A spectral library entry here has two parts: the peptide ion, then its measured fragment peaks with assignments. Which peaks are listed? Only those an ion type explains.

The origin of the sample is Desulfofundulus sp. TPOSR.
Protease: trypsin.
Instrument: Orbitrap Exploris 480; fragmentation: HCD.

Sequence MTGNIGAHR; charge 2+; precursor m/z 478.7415
-----
[104.053, 416] immonium M
[110.072, 120] immonium H
[159.078, 32] internal-TG
[172.073, 31] internal-GN
[175.120, 190] y1
[205.101, 328] a2
[215.087, 41] b2-H2O
[233.096, 154] b2
[272.109, 49] b3-H2O
[273.120, 102] internal-TGN
[312.179, 74] y2
[334.188, 39] y6 2+
[342.180, 46] internal-GNIG
[354.185, 31] y7-NH3 2+
[362.700, 101] y7 2+
[376.167, 29] a4
[383.216, 76] y3
[404.162, 96] b4
[404.219, 38] y8-H2O 2+
[404.710, 82] y8-NH3 2+
[413.221, 192] y8 2+
[423.209, 26] y4-NH3
[440.239, 837] y4
[489.255, 29] a5
[517.245, 33] b5
[553.324, 255] y5
[667.366, 143] y6
[707.363, 107] y7-NH3
[724.388, 999] y7
[807.424, 30] y8-H2O
[808.413, 76] y8-NH3
[825.436, 551] y8
-----
Estimated confidence: 0.99

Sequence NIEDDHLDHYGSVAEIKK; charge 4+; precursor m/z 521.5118
-----
[102.056, 281] immonium E
[110.072, 239] immonium H
[129.103, 883] y1-H2O
[130.087, 176] y1-NH3
[136.077, 455] immonium Y
[147.114, 335] y1
[200.141, 999] a2
[228.135, 184] b2
[275.209, 220] y2
[294.692, 104] y5 2+
[388.293, 144] y3
[517.343, 192] y4
[537.946, 118] y14 3+
[538.277, 131] y14 3+ iso1
[576.288, 166] y15 3+
[576.622, 223] y15 3+ iso1
[588.376, 368] y5
[619.304, 447] y16 3+
[623.833, 103] y11 2+
[680.369, 97] y12 2+
[831.497, 408] y8
[994.568, 156] y9
-----
Estimated confidence: 0.99